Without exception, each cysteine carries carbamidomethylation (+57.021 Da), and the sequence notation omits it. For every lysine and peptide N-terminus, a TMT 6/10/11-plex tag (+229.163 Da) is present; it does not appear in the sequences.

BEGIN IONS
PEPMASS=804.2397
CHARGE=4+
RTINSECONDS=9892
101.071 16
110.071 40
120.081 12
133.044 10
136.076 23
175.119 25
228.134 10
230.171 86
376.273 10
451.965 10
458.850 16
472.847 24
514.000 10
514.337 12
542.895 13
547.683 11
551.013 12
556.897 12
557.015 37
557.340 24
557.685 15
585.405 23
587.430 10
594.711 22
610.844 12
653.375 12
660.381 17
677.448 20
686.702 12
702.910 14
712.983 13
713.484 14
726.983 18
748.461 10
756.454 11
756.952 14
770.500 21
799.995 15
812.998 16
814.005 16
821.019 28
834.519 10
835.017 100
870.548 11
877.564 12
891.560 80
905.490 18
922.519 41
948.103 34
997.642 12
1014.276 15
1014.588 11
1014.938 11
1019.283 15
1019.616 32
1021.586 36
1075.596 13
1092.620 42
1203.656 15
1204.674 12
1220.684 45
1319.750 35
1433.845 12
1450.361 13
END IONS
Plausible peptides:
#1 KKPAGPSVSELIVQAVSSSKER (0.99)
Mods: only the fixed ones | Monoisotopic mass: 3212.9268 Da | Precursor mass error: +0.9 ppm | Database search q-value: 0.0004 | Source protein: Histone H1.1 (H1-1, P43275) | Taxon: Mus musculus
Assignments:
ion	m/z
y1	175.119
y4	748.461
y6	922.519
y7	1021.586
y8	1092.620
y9	1220.684
y9(2+)	610.844
y10	1319.750
y10(2+)	660.381
b1	587.430
b2(2+)	472.847
b4(2+)	556.897
b5(2+)	585.405
b7(2+)	677.448
b7(3+)	451.965
b8(2+)	726.983
b9(2+)	770.500
b9(3+)	514.000
b10(2+)	835.017
b10(3+)	557.015
b11(2+)	891.560
b11(3+)	594.711
b12(2+)	948.103
b13(2+)	997.642
y6-17	905.490
y8-17	1075.596
y9-17	1203.656
parent-17(4+)	799.995
VQ internal	228.134
Imm-Q	101.071
whole tag	230.171
b9(3+) M+1	514.337

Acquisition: The sample analysed here came from Mus musculus. Digestion enzyme: trypsin. Spectra from LTQ Orbitrap Elite, fragmentation method HCD.